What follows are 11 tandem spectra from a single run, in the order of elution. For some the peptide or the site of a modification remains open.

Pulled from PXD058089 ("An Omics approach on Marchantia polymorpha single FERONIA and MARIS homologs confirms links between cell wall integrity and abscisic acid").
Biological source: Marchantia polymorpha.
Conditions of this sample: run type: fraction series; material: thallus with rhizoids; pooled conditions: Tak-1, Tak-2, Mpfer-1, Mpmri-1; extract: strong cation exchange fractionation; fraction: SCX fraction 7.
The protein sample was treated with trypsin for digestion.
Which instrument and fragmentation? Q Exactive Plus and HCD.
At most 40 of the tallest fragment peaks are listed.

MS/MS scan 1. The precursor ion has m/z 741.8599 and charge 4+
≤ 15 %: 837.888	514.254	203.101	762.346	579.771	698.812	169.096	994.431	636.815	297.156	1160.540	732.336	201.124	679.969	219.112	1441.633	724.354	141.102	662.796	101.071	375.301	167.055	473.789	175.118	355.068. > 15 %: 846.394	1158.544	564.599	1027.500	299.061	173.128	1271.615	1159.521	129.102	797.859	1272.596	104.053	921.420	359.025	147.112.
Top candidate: TVLRPESEDMLPAQASDKGTSESQNGSK via the M+2 peak - probable
PTMs: none
Residues the ladder does not order: T1-V2, L3-D9, Q14-A15, S16-K18, G19-S27
Peak labels:
y1 +K 147.112
y10 994.431
y13²⁺ +SDK 662.796
y15²⁺ +QA 762.346
y16²⁺ +A 797.859
y17²⁺ +P 846.394
y17³⁺ 564.599
y26³⁺ 921.420
b2 +TV 201.124
b9 1027.500
b9²⁺ 514.254
b10 +M 1158.544
b10²⁺ 579.771
b11 +L 1271.615
y1-H2O 129.102
y17-NH3²⁺ 837.888
a2 173.128
int PA-CO 141.102
int PA 169.096
int PAQ 297.156
imm Q 101.071
imm M 104.053

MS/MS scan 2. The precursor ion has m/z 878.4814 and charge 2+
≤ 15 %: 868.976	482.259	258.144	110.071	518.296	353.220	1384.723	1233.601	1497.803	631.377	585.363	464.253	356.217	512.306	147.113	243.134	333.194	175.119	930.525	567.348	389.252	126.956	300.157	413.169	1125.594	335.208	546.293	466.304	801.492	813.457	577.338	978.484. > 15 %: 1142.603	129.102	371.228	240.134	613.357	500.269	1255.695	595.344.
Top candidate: EKLEIPDEAVIENKK via the M+1 peak - confident
PTMs: none
Taxon: Marchantia polymorpha
Residues the ladder does not order: P6-D7, A9-V10, N13-K14
Peak labels:
y1 +K 147.113
y3 +NK 389.252
y4 +E 518.296
y5 +I 631.377
y7 +AV 801.492
y8 +E 930.525
y10 +PD 1142.603
y11 +I 1255.695
y12 +E 1384.723
y13 +L 1497.803
y14²⁺ +K 813.457
b2 +EK 258.144
b3 +L 371.228
b4 +E 500.269
b5 +I 613.357
y1-H2O 129.102
y10-NH3 1125.594
b2-H2O 240.134
b3-H2O 353.220
b4-H2O 482.259
b5-H2O 595.344
a5 585.363
parent-H2O²⁺ 868.976
int LE 243.134
int EAV 300.157
int LEI 356.217
int PDEA 413.169

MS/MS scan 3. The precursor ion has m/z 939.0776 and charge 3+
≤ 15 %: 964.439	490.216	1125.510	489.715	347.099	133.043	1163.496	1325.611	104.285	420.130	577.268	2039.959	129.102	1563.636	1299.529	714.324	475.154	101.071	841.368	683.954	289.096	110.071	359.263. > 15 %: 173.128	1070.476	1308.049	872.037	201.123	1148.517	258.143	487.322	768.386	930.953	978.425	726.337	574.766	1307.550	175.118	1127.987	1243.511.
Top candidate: TVGAC(cam)ADPDQHVNWDGIHDTEAYSR via the M+1 peak - confident
PTMs: carbamidomethylation on C5
Taxon: Marchantia polymorpha
Residues the ladder does not order: T1-V2, P8-D9, Q10-D15, G16-I17, T20-S24
Peak labels:
y1 +R 175.118
y6 726.337
y7 +D 841.368
y8 +H 978.425
y8²⁺ 489.715
y10 +GI 1148.517
y10²⁺ 574.766
y16²⁺ 964.439
y18²⁺ +PD 1070.476
y19²⁺ +D 1127.987
y20²⁺ +A 1163.496
y21²⁺ +C(cam) 1243.511
y23²⁺ +GA 1307.550
y23³⁺ 872.037
b2 +TV 201.123
b3 +G 258.143
a2 173.128
int GAC(cam) 289.096
int C(cam)AD 347.099
int PDQHV 577.268
imm Q 101.071
imm H 110.071
imm C(cam) 133.043
y8²⁺ 13C 490.216
y23²⁺ 13C 1308.049

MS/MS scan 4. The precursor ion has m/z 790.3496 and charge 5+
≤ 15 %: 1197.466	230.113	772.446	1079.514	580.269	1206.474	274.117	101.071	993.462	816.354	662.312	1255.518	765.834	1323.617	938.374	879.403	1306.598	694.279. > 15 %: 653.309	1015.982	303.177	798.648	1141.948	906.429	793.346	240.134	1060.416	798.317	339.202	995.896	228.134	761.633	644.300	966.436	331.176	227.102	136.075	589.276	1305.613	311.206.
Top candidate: SYGRDDVISTTQLVQYEDDDDNEDKLDSSHSDQR via the M+2 peak - probable
PTMs: none
Residues the ladder does not order: S1-D6, T10-Q12, V14-Q15, N22-E23, D24-D27, S28-D32, Q33-R34
Peak labels:
y2 +QR 303.177
y7 816.354
y11²⁺ 644.300
y13²⁺ +NE 765.834
y16²⁺ +DDD 938.374
y17²⁺ +D 995.896
y18²⁺ +E 1060.416
y19²⁺ +Y 1141.948
y19³⁺ 761.633
y21²⁺ +VQ 1255.518
b6 694.279
b7 +V 793.346
b8 +I 906.429
b9 +S 993.462
b12 +TTQ 1323.617
b12²⁺ 662.312
y20-NH3²⁺ 1197.466
b11-H2O²⁺ 589.276
b12-H2O 1305.613
b12-NH3 1306.598
b12-H2O²⁺ 653.309
int VQ 228.134
int TQ 230.113
imm Q 101.071
imm Y 136.075

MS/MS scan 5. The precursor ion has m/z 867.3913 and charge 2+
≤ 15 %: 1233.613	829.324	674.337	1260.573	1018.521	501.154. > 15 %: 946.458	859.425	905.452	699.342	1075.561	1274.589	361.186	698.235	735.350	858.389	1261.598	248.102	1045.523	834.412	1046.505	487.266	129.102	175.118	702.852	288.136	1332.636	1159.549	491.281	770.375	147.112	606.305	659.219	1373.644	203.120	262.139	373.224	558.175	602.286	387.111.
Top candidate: C(pyrocam)WGGGGTGLAVEDTKDK - likely
Peak labels:
y1 +K 147.112
y2 +D 262.139
y4 +TK 491.281
y5 +D 606.305
y6 +E 735.350
y7 +V 834.412
y8 +A 905.452
y10 +GL 1075.561
y12 +GT 1233.613
y14²⁺ +GG 674.337
y15²⁺ +G 702.852
b3 +C(pyrocam)WG 387.111
b5 +GG 501.154
b6 +G 558.175
b7 +T 659.219
b9 +GL 829.324
y1-H2O 129.102
b8-H2O 698.235
parent-H2O²⁺ 858.389

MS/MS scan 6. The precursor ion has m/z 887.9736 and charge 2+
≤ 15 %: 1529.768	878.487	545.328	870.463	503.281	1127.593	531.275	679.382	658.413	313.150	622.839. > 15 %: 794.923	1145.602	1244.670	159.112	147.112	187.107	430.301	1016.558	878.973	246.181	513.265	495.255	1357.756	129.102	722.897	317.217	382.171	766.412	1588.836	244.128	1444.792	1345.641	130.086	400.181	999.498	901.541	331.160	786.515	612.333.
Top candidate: SVGSSLVEDDKLDLAVK - confident
PTMs: none
Precursor error: -1.9 ppm
Taxon: Marchantia polymorpha
Residues the ladder does not order: S1-V2, D10-K11
Peak labels:
y1 +K 147.112
y2 +V 246.181
y3 +A 317.217
y4 +L 430.301
y5 +D 545.328
y6 +L 658.413
y8 +DK 901.541
y9 +D 1016.558
y10 +E 1145.602
y11 +V 1244.670
y11²⁺ 622.839
y12 +L 1357.756
y12²⁺ 679.382
y13 +S 1444.792
y13²⁺ 722.897
y14²⁺ +S 766.412
y15 +G 1588.836
y15²⁺ 794.923
b2 +SV 187.107
b3 +G 244.128
b4 +S 331.160
b6 +SL 531.275
b13 1345.641
b15 +LA 1529.768
y1-H2O 129.102
y1-NH3 130.086
y10-H2O 1127.593
b4-H2O 313.150
b5-H2O 400.181
b6-H2O 513.265
b7-H2O 612.333
a2 159.112
a6 503.281
parent-H2O²⁺ 878.973

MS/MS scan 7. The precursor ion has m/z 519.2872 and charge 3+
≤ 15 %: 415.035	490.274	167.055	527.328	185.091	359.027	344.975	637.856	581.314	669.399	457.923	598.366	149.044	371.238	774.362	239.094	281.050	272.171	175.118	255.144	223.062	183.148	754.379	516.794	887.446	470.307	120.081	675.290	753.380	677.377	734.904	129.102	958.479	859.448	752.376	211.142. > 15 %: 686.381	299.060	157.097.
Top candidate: SPPIEEVIAAGVVPR plus a sodium ion in place of a proton (+21.982 Da), site not determined - probable
Taxon: Marchantia polymorpha
Peak labels:
y1 +R 175.118
y2 +P 272.171
y3 +V 371.238
y4 +V 470.307
y5 +G 527.328
y6 +A 598.366
y7 +A 669.399
y10²⁺ +E(na)VI 516.794
y11²⁺ +E 581.314
y12²⁺ +I 637.856
y13²⁺ +P 686.381
y13³⁺ 457.923
y14²⁺ +P 734.904
y14³⁺ 490.274
b2 +SP 185.091
b6 675.290
b7 +V 774.362
b8 +I 887.446
b9 +A 958.479
y2-NH3 255.144
y13-H2O²⁺ 677.377
a2 157.097
a8 859.448
int PI-CO 183.148
int PI 211.142

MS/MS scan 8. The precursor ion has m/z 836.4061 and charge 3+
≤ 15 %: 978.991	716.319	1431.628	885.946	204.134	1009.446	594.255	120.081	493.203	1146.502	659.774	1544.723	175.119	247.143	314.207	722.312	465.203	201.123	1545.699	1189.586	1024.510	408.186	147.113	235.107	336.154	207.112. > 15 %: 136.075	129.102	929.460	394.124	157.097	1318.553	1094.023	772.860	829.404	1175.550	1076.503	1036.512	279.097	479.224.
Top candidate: GVYDDVSLILLGDHGMVQTC(cam)EGK via the M+1 peak - confident
PTMs: carbamidomethylation on C20
Residues the ladder does not order: G1-V2, G12-D13, G15-V17, C20-E21
Peak labels:
y1 +K 147.113
y2 +G 204.134
y4 +C(cam)E 493.203
y5 +T 594.255
y6 +Q 722.312
y9 +GMV 1009.446
y10 +H 1146.502
y12 +GD 1318.553
y12²⁺ 659.774
y13 +L 1431.628
y13²⁺ 716.319
y14 +L 1544.723
y14²⁺ 772.860
y15²⁺ +I 829.404
y16²⁺ +L 885.946
y17²⁺ +S 929.460
y18²⁺ +V 978.991
y19²⁺ +D 1036.512
y20²⁺ +D 1094.023
y21²⁺ +Y 1175.550
b2 +GV 157.097
a2 129.102
int SL 201.123
int YD 279.097
int SLI 314.207
int YDD 394.124
imm Y 136.075

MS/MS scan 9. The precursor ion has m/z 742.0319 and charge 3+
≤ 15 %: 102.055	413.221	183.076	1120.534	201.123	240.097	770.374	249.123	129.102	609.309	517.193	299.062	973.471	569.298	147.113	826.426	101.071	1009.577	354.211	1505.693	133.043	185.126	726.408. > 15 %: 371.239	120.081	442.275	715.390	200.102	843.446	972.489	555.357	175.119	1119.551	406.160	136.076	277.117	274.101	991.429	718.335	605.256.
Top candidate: AQFEEISADLFEQC(cam)LAPVR via the M+1 peak - confident
PTMs: carbamidomethylation on C14
Residues the ladder does not order: A1-Q2, F3-E5, S7-D9, P17-V18
Peak labels:
y1 +R 175.119
y3 +PV 371.239
y4 +A 442.275
y5 +L 555.357
y6 +C(cam) 715.390
y7 +Q 843.446
y8 +E 972.489
y9 +F 1119.551
b2 +AQ 200.102
b5 +FEE 605.256
b6 +I 718.335
b9 +SAD 991.429
y3-NH3 354.211
y7-NH3 826.426
b2-NH3 183.076
int LA 185.126
int IS 201.123
int FE-CO 249.123
int SAD 274.101
int FE 277.117
int FEE 406.160
imm Q 101.071
imm E 102.055
imm F 120.081
imm C(cam) 133.043

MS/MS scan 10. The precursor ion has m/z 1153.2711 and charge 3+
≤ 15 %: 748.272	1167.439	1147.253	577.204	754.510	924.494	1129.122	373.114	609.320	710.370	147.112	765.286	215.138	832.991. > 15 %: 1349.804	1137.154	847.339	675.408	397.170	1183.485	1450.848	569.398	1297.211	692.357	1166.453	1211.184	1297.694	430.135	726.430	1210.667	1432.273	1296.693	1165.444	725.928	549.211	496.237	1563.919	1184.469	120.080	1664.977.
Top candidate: QNM(ox)GFGNVGDFPPSDVLTLTPEQLQGKPVLLK via the M+2 peak - probable
PTMs: oxidation on M3
Taxon: Marchantia polymorpha
Residues the ladder does not order: Q1-N7, G9-D10, P12-L17, P21-Q25, G26-K27, P28-L31
Peak labels:
y1 +K 147.112
y5 569.398
y7 +GK 754.510
y12 1349.804
y12²⁺ 675.408
y13 +T 1450.848
y13²⁺ 725.928
y14 +L 1563.919
y15 +T 1664.977
y15²⁺ 832.991
y21²⁺ 1137.154
y22²⁺ +F 1210.667
y24²⁺ +GD 1296.693
b7 765.286
b11 1183.485
b3-NH3 373.114
b4-NH3 430.135
b5-NH3 577.204
b7-NH3 748.272
b8-NH3 847.339
b11-H2O 1165.444
b11-NH3 1166.453
int LT 215.138
int PPSD 397.170
int PPSDV 496.237
int PPSDVL 609.320
imm F 120.080
y13²⁺ 13C 726.430

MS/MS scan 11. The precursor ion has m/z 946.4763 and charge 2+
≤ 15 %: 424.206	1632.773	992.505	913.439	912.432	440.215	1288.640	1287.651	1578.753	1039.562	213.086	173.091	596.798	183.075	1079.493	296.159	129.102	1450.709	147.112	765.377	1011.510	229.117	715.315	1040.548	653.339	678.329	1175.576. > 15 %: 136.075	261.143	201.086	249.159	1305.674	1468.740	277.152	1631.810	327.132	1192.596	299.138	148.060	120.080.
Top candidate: EAIDSGAALNHLLYYIE - confident
PTMs: none
Precursor error: +0.9 ppm
Taxon: Marchantia polymorpha
Residues the ladder does not order: E1-A2, D4-A8, L9-H11
Peak labels:
y1 +E 148.060
y2 +I 261.143
y3 +Y 424.206
y14 1578.753
b2 +EA 201.086
b8 715.315
b11 +LNH 1079.493
b12 +L 1192.596
b12²⁺ 596.798
b13 +L 1305.674
b13²⁺ 653.339
b14 +Y 1468.740
b15 +Y 1631.810
b2-H2O 183.075
b3-H2O 296.159
b12-NH3 1175.576
b13-H2O 1287.651
b13-NH3 1288.640
b14-H2O 1450.709
a2 173.091
int ID 229.117
int LY-CO 249.159
int LY 277.152
int YY-CO 299.138
int YY 327.132
int LYY 440.215
imm Y 136.075